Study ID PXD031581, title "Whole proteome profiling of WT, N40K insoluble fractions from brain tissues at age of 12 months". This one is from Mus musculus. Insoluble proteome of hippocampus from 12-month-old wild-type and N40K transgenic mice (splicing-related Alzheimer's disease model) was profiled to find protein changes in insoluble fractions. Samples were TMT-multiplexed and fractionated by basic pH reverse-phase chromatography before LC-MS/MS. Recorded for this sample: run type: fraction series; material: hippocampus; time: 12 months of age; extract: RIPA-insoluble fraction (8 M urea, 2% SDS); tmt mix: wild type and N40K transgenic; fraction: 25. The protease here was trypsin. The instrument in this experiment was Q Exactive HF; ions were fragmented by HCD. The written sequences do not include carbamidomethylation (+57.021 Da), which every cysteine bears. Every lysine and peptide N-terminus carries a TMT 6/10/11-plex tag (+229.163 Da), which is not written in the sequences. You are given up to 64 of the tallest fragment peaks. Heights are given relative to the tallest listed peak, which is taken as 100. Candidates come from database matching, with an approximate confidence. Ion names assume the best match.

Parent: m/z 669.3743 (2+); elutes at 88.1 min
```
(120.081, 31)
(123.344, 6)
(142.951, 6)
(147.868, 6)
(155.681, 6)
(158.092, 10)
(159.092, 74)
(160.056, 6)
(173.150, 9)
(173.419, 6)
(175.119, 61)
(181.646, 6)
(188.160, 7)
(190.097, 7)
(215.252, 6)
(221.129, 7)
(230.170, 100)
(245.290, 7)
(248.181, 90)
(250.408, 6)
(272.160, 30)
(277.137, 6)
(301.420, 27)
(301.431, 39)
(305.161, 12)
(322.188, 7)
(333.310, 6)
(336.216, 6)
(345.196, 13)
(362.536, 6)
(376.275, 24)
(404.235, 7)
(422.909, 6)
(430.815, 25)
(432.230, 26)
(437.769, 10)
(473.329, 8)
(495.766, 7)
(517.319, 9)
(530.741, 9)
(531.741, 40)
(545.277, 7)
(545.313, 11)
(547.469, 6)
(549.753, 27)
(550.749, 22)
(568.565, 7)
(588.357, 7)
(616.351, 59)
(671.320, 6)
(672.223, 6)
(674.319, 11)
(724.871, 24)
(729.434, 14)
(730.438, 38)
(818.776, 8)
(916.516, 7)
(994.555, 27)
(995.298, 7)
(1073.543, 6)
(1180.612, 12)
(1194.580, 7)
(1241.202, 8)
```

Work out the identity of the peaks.
ion	m/z
cleaved tag	230.170
imm W	159.092
y1	175.119
b4	616.351
imm F	120.081
int(SLA)	272.160
b2	432.230
b5	729.434
b1	345.196
y4^2+	305.161
b3	545.313
y1-17	158.092
a3	517.319
y2	322.188
a4	588.357
a2	404.235

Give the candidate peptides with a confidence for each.
* DSLALWTFR, 99%

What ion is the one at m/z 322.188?
That's y2 at m/z 322.188, in other words the last 2 residues (FR), charge 1+.

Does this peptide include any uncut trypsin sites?
None were missed.

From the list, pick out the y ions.
y1, y2 and y4.

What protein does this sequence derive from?
TBC1 domain family member 8B (Tbc1d8b, A3KGB4), residues 859 to 867.